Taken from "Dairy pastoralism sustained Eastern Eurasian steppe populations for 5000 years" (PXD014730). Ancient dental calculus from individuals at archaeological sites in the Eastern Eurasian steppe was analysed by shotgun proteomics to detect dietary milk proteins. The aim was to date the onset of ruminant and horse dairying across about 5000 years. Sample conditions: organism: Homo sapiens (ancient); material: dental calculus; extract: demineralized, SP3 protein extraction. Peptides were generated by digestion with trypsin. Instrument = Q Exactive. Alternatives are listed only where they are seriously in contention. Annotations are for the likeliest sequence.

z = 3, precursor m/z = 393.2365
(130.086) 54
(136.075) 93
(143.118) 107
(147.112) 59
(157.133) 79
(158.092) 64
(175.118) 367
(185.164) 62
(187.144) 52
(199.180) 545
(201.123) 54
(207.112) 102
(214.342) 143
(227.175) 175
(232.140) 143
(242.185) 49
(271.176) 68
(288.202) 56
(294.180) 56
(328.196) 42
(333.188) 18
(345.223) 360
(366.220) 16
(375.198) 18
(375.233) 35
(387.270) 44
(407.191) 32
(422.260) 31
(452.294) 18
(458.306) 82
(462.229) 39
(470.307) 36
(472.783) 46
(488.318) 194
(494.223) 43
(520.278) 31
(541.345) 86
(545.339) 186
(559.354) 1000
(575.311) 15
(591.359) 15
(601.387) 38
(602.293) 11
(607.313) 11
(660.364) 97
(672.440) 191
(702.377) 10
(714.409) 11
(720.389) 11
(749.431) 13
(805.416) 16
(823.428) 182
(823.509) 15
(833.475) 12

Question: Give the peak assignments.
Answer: 136.075 [immonium Y], 158.092 [y_1-NH3], 175.118 [y_1], 199.180 [a_2], 201.123 [internal SI], 227.175 [b_2], 232.140 [y_2], 242.185 [internal LK], 328.196 [y_3-NH3], 345.223 [y_3], 407.191 [internal KYD], 458.306 [y_4], 494.223 [internal KYDS], 520.278 [internal LKYD], 545.339 [y_5], 660.364 [y_6], 702.377 [b_6-H2O], 720.389 [b_6], 805.416 [y_7-H2O], 823.428 [y_7], 833.475 [b_7]

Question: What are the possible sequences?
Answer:
1. LLKYDSILGR - confident, 99%